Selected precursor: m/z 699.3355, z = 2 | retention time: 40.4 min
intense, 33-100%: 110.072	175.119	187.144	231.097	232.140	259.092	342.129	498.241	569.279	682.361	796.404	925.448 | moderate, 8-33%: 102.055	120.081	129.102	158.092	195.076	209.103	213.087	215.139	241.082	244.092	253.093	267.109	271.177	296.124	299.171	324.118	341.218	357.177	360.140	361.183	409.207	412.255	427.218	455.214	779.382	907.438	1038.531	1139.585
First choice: EETLENIAHEGR
Est. probability: 99%
Modifications: none
Calculated mass: 1396.6583 Da
Share of listed intensity explained: 82%
Backbone bonds with an ion: 10 of 11
Source protein: tRNA(Thr) (cytosine(32)-N(3))-methyltransferase (ABP140, Q08641)
Taxon: Saccharomyces cerevisiae
Measured neutral mass: 1396.656 Da
Residues whose order the peaks leave open: none
Peak identities:
- 175.12: y1
- 232.14: y2
- 361.18: y3
- 498.24: y4
- 569.28: y5
- 682.36: y6
- 796.40: y7
- 925.45: y8
- 1038.53: y9
- 1139.59: y10
- 259.09: b2
- 360.14: b3
- 158.09: y1-17
- 779.38: y7-17
- 907.44: y8-18
- 241.08: b2-18
- 342.13: b3-18
- 455.21: b4-18
- 102.06: a1
- 231.10: a2
- 187.14: int(TL-28)
- 209.10: int(AH)
- 215.14: int(TL)
- 244.09: int(EN)
- 267.11: int(HE)
- 299.17: int(NIA)
- 357.18: int(LEN)
- 110.07: imm. H

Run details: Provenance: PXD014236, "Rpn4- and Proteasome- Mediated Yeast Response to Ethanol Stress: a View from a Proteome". Sampled organism(s): Saccharomyces cerevisiae. The proteins had been digested by trypsin. Acquisition instrument: Q Exactive HF.